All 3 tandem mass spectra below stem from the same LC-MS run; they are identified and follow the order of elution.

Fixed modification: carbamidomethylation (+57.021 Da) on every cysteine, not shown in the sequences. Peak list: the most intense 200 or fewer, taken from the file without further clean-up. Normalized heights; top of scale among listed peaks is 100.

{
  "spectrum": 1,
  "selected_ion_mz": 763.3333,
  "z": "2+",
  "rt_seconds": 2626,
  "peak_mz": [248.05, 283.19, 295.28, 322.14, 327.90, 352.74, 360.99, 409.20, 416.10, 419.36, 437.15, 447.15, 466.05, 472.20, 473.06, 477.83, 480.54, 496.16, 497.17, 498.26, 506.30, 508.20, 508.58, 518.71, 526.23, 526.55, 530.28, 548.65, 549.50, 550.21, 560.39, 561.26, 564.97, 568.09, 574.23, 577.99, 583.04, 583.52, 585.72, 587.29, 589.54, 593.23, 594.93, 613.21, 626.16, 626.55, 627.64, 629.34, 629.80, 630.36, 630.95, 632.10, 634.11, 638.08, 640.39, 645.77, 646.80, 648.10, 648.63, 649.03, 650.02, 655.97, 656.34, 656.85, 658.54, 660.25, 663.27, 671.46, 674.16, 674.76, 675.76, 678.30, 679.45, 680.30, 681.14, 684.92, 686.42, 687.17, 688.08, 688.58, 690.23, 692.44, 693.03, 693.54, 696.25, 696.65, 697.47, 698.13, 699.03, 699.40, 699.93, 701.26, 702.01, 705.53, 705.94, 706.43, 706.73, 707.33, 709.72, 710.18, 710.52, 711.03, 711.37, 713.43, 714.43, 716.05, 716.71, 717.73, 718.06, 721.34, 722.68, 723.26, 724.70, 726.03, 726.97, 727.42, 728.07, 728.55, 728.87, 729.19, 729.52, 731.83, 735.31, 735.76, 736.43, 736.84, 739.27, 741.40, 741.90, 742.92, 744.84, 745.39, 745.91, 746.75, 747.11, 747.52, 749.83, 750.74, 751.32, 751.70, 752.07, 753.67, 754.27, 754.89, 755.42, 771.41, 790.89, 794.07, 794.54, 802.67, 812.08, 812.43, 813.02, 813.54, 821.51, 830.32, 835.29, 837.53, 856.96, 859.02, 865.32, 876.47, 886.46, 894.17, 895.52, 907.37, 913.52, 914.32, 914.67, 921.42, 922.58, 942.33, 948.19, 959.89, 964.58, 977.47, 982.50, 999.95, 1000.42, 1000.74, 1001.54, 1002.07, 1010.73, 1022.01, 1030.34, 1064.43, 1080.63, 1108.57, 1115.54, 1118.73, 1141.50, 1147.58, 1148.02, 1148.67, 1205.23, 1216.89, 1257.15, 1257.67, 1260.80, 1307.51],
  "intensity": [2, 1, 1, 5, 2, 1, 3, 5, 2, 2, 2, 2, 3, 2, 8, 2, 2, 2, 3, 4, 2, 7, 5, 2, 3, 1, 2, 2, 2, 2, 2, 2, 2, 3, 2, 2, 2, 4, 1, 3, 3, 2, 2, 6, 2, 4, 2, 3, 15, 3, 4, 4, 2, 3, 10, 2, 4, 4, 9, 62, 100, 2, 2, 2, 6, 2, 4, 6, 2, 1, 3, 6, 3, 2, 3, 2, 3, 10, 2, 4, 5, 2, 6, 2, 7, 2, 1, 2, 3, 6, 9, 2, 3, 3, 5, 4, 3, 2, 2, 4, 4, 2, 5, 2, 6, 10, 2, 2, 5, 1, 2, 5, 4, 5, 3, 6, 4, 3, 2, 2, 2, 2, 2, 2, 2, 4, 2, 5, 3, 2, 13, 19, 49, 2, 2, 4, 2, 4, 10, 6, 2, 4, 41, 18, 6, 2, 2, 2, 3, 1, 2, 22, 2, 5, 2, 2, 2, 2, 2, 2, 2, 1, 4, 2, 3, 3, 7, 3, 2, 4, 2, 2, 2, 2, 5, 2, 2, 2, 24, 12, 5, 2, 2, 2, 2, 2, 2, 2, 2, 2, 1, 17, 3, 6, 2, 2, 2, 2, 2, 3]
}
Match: MYNSNGGGGTPMSPR (probable)
Interpreted peaks: b6-H2O at 649.03 | p-H2O^2 at 754.27 | y7 at 745.39 | b3 at 409.20 | b10-H2O at 921.42 | y5 at 587.29 | b4 at 496.16 | b5-NH3 at 593.23 | b10-H2O M+1 at 922.58

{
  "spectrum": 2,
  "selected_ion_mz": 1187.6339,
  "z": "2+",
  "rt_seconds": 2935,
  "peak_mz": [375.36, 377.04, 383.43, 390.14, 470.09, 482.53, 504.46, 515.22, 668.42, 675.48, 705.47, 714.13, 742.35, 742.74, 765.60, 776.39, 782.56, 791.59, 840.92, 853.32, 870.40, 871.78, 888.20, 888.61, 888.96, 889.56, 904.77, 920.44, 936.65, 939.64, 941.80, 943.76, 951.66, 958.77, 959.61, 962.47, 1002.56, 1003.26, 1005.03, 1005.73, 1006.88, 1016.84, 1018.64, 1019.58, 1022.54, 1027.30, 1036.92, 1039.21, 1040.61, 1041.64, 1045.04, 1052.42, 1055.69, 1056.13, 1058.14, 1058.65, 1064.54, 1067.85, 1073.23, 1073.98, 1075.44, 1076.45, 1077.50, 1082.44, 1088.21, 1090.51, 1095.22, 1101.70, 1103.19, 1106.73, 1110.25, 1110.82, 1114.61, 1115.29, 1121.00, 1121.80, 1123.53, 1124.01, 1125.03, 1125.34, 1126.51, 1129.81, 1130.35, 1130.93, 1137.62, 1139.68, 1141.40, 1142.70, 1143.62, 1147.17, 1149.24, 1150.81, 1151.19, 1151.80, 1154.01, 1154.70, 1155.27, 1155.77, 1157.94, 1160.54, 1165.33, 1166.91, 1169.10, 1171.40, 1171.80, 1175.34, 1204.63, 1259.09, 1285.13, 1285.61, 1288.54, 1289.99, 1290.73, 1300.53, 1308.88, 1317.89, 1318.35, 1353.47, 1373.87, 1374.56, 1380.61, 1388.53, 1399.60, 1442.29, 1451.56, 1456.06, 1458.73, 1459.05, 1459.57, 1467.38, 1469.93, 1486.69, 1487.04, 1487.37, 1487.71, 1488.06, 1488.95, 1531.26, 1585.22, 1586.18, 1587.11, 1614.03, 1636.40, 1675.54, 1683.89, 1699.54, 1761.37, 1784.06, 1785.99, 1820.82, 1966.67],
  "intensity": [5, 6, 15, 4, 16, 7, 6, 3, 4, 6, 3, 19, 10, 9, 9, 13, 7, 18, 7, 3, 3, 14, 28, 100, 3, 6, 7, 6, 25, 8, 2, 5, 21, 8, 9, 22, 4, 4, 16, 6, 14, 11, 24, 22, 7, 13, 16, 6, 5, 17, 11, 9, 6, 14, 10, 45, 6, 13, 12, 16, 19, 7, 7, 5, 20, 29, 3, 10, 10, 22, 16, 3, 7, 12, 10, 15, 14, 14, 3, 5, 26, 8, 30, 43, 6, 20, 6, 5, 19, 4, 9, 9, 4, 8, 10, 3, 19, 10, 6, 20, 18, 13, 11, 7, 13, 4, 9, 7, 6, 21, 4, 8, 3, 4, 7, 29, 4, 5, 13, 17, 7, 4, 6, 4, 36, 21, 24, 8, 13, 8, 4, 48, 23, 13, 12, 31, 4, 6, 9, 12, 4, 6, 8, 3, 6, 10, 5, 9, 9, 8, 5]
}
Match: LQQVQQGHGNLLGIPSLSGGNEK (confident)
Interpreted peaks: y9 at 888.61 | b14 at 1486.69 | y11 at 1058.65 | y22^2 at 1130.93 | b10 at 1090.51 | y15 at 1456.06 | y8 at 791.59 | b13 at 1373.87 | y12 at 1171.80 | b7-NH3 at 765.60 | b17 at 1784.06 | b9-NH3 at 959.61 | b9-H2O at 958.77 | b7 at 782.56 | y5 at 504.46 | y11-H2O at 1040.61 | y20^2 at 1003.26 | y3 at 390.14 | b14-NH3 at 1469.93 | y12-NH3 at 1154.70

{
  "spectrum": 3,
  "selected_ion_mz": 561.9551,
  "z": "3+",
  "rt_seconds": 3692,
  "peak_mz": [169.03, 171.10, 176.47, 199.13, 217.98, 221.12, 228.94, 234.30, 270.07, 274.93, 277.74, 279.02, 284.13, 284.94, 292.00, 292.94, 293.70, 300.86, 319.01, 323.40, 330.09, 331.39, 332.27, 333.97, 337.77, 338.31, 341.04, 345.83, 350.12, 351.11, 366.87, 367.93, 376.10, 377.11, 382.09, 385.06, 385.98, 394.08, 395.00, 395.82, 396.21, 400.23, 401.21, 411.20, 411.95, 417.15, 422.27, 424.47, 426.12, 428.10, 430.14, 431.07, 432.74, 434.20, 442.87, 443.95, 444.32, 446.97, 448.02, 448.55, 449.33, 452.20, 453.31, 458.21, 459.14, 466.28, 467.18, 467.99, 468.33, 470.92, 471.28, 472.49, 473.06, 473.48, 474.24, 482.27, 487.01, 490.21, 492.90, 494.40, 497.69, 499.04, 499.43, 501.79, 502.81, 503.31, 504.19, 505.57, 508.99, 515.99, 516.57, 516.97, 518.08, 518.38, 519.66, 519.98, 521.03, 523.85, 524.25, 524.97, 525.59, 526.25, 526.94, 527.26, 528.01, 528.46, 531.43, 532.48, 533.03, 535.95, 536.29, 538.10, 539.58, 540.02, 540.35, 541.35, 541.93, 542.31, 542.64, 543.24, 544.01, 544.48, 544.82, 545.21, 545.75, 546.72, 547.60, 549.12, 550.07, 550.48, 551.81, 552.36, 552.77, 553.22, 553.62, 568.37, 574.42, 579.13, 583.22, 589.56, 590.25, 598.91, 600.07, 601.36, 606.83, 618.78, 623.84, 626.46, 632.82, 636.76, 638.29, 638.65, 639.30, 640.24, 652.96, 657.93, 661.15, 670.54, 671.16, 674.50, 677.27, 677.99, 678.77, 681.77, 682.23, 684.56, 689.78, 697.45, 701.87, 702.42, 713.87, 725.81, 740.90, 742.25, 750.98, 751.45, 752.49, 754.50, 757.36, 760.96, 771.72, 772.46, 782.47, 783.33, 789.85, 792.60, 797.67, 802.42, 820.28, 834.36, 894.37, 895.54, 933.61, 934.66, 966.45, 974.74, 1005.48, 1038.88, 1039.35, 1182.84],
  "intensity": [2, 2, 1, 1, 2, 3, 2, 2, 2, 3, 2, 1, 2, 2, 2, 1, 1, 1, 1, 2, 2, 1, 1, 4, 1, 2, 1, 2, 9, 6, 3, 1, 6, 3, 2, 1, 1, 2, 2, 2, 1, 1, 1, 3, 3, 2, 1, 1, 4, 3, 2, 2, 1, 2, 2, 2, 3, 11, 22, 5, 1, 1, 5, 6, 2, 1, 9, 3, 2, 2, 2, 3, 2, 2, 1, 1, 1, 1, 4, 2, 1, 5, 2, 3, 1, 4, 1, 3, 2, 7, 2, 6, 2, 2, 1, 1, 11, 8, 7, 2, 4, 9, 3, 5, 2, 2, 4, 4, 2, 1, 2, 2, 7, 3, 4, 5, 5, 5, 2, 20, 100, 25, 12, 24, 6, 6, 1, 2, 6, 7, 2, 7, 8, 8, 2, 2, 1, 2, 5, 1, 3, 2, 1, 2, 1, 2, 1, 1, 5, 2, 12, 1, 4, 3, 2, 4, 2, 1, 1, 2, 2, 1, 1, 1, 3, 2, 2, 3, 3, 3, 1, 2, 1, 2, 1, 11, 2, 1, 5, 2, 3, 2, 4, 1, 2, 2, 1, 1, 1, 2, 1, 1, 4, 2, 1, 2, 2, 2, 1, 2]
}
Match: CEKLDSSILAFWSK (probable)
Interpreted peaks: y5 at 638.29 | y6 at 751.45 | b8^2 at 467.18 | b9^2 at 523.85 | y6 M+1 at 752.49

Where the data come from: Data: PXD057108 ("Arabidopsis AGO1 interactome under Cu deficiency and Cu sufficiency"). The sample was taken from Arabidopsis thaliana. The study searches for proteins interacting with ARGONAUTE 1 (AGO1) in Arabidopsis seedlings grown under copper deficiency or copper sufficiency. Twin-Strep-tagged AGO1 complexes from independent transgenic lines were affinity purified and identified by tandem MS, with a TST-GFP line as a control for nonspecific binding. Experimental condition: strain: Col-0; material: seedlings; time: 12 days growth; extract: Strep-Tactin affinity purification of TST-AGO1 complexes. The enzyme used for digestion was trypsin. The instrument was Orbitrap Fusion, and the fragmentation method was CID. Fragments were measured at unit resolution, so match them within 0.5 m/z.